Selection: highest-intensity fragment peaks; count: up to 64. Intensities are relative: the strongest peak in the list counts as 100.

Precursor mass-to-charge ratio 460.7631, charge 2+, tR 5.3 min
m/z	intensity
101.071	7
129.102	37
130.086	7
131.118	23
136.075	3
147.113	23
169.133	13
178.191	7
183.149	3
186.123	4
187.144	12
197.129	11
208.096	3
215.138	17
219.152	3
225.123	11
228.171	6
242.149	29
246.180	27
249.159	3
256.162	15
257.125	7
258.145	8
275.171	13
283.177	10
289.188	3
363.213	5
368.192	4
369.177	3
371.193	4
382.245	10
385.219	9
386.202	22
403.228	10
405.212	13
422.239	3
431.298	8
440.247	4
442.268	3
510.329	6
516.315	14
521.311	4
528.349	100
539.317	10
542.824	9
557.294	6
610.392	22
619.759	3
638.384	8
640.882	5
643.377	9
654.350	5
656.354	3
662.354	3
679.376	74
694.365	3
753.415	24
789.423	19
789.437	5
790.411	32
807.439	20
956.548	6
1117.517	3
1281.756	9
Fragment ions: 147.11 (y1 +K), 275.17 (y2 +Q), 403.23 (y3 +Q), 516.32 (y4 +L), 679.38 (y5 +Y), 807.44 (y6 +Q), 242.15 (b2 +IQ), 405.21 (b3 +Y), 129.10 (y1-H2O), 130.09 (y1-NH3), 258.15 (y2-NH3), 385.22 (y3-H2O), 386.20 (y3-NH3), 662.35 (y5-NH3), 790.41 (y6-NH3), 225.12 (b2-NH3), 101.07 (imm. Q), 136.08 (imm. Y)
Peptide: IQYLQQK, probability 0.60 or LQYLQQK, probability 0.35
Leucine and isoleucine cannot be told apart here.
Observed mass: 919.512 Da
Another precursor seems to contribute: VPVKDVVDPGKVK [z=3] - 197.13 (b2), 246.18 (y2), 431.30 (y4), 528.35 (y5), 539.32 (b5), 638.38 (b6), 643.38 (y6)

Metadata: The peptides result from digestion with trypsin. The mass spectrometer was Orbitrap Fusion Lumos.